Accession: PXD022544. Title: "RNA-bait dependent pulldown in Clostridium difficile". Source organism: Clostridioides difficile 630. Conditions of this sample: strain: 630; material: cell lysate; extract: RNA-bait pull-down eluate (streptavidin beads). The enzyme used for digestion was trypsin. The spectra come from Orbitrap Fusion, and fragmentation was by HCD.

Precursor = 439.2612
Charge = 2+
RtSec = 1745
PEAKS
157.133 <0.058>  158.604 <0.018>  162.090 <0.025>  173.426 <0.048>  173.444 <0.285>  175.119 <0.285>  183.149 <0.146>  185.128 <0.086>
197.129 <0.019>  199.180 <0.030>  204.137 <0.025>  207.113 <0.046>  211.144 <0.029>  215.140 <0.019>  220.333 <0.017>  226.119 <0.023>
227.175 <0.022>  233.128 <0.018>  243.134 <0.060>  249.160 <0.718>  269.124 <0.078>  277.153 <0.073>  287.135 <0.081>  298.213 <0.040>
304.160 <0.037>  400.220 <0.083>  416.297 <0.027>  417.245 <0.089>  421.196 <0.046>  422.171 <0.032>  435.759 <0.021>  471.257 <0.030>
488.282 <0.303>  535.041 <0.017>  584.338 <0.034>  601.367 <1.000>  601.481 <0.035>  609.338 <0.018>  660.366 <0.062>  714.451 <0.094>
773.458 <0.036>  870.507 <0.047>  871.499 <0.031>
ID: YILALER
Chance of being right: 85%
Competing matches: YLLALER, probability 10%
These differ only by I and L, which have the same mass.
PTMs: none
Calculated monoisotopic mass: 876.5069 Da
Precursor mass error: +1.1 ppm
Protein: Glycosyltransferase (CD630_02400, Q18CX6)
Location: 483-489
Taxon: Clostridioides difficile
Observed mass: 876.508 Da
Residues the ladder does not order: none
Ion assignments (top candidate): y1 at 175.119 | y2 at 304.160 | y3 at 417.245 | y4 at 488.282 | y5 at 601.367 | y6 at 714.451 | b2 at 277.153 | y2-NH3 at 287.135 | y3-NH3 at 400.220 | y4-NH3 at 471.257 | y5-NH3 at 584.338 | a2 at 249.160 | int LA-CO at 157.133 | int LA at 185.128 | int IL-CO at 199.180 | int LE-CO at 215.140 | int IL at 227.175 | int LE at 243.134 | int ILA at 298.213